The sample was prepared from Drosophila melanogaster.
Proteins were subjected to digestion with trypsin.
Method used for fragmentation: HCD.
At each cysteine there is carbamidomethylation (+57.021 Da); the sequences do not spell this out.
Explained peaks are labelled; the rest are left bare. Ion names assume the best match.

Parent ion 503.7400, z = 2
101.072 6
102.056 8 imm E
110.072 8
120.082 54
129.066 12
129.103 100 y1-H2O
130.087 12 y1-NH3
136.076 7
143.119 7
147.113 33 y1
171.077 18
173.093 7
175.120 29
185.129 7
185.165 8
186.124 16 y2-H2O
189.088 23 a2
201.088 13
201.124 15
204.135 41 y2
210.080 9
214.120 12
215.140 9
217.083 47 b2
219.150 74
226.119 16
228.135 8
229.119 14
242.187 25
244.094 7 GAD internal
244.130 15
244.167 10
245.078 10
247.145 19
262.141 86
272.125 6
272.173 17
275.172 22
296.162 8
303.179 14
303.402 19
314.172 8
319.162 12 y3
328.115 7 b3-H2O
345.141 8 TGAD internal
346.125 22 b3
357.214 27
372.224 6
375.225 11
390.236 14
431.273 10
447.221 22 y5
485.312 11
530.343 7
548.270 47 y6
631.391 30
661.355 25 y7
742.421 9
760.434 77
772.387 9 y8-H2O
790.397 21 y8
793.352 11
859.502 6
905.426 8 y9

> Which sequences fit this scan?
TDELTGADGK (confidence 0.99)

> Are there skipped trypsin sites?
No missed sites.

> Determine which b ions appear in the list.
b2 and b3.